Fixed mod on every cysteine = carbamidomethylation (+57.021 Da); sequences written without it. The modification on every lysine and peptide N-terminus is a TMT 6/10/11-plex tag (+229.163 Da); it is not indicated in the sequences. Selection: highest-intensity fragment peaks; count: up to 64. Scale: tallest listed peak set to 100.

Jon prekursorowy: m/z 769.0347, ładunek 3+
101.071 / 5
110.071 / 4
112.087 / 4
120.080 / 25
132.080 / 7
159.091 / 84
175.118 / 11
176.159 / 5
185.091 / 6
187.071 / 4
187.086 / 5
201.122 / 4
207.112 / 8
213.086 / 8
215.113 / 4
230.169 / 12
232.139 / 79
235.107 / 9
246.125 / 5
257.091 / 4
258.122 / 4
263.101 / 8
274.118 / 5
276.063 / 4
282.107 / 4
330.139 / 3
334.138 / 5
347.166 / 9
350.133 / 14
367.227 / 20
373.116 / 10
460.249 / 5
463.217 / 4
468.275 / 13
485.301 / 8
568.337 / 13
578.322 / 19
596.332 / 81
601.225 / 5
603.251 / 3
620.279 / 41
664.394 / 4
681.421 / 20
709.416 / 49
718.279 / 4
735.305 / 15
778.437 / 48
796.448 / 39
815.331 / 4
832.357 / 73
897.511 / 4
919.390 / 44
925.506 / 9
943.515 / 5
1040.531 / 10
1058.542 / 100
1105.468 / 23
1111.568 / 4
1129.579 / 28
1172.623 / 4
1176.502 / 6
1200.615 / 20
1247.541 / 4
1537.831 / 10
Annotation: 101.071 [Imm-Q], 110.071 [Imm-H], 112.087 [Imm-R-NH3], 120.080 [Imm-F], 159.091 [Imm-W], 175.118 [y1], 185.091 [SP internal], 187.071 [DA internal], 201.122 [IS internal], 207.112 [SF-CO internal], 213.086 [PD internal], 215.113 [y2-NH3], 230.169 [cleaved tag], 232.139 [y2], 235.107 [SF internal], 258.122 [AW internal], 263.101 [FD internal], 274.118 [WS internal], 276.063 [DC internal], 330.139 [y3-NH3], 334.138 [FDA internal], 347.166 [y3], 350.133 [SFD internal], 367.227 [b1], 373.116 [PDC internal], 460.249 [y4], 463.217 [ISFD internal], 468.275 [b2], 568.337 [a3], 578.322 [b3-H2O], 596.332 [b3], 601.225 [PDCID internal], 603.251 [y5-NH3], 620.279 [y5], 681.421 [a4], 709.416 [b4], 718.279 [y6-NH3], 735.305 [y6], 778.437 [b5-H2O], 796.448 [b5], 815.331 [y7-NH3], 832.357 [y7], 919.390 [y8], 925.506 [b6-H2O], 943.515 [b6], 1040.531 [b7-H2O], 1058.542 [b7], 1105.468 [y9], 1111.568 [b8-H2O], 1129.579 [b8], 1172.623 [a9], 1176.502 [y10], 1200.615 [b9], 1247.541 [y11]
Potential peptides:
1. HTQISFDAAWSPDCIDGR - 99%
Mods: only the fixed ones; Molecular formula: C97[13C]4H150N27[15N]O32S; Monoisotopic mass: 2304.0796 Da; Matched intensity: 95%; Backbone bonds with an ion: 17 of 17; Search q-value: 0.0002; Source protein: GH18 domain-containing protein (NEMVEDRAFT_v1g171613, A7SKK4); Protein positions: 165-182; Protein's organism: Nematostella vectensis

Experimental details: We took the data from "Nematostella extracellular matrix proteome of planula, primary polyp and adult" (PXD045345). Sample origin: Nematostella vectensis. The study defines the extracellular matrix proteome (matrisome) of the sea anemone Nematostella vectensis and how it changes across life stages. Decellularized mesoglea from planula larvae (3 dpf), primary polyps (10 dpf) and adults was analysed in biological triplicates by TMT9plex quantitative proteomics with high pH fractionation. The peptides result from digestion with trypsin. The experiment used Q Exactive as its mass spectrometer.